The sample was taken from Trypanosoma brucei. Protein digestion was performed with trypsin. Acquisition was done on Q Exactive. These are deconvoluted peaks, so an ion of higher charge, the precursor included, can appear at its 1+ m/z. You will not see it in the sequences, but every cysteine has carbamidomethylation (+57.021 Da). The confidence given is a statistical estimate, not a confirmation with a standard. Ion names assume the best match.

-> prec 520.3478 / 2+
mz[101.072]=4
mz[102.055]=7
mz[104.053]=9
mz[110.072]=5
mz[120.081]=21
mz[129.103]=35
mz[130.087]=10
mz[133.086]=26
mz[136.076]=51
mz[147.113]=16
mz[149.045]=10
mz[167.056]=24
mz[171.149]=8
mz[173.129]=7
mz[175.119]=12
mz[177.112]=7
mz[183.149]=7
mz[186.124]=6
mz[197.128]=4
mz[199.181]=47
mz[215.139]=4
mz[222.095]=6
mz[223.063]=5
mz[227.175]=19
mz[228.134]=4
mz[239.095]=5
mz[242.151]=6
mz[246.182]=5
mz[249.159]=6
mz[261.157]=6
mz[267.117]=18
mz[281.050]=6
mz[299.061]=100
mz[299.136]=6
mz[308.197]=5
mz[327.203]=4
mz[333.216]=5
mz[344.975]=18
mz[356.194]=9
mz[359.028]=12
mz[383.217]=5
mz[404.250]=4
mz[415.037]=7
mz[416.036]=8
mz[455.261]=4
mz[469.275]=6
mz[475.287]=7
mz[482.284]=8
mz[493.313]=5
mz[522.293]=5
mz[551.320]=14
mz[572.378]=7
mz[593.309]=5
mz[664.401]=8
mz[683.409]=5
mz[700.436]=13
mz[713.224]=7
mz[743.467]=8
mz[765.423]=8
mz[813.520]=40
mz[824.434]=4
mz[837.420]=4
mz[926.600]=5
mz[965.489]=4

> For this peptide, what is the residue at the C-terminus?
Lysine, i.e. K.

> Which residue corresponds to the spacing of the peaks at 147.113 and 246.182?
Gap 99.069: valine (V), residue mass 99.068.

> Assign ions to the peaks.
101.07 → immonium Q
129.10 → y1-H2O
130.09 → y1-NH3
147.11 → y1
199.18 → a2
227.18 → b2
246.18 → y2
327.20 → int(NLV)
356.19 → int(IQN)
455.26 → int(QNLV)
469.28 → int(IIQN)
572.38 → y5
683.41 → y6-NH3
700.44 → y6
813.52 → y7
926.60 → y8

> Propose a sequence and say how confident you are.
* IIIQNLVVK 99%

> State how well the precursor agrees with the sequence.
The deviation from the calculated m/z of 520.3473 is +0.9 ppm.

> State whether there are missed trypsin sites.
No.

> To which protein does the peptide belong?
Translation initiation factor, putative (Tb05.26K5.1010, Q57ZT3), residues 363 to 371.

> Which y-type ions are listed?
y1, y2, y5, y6, y7 and y8.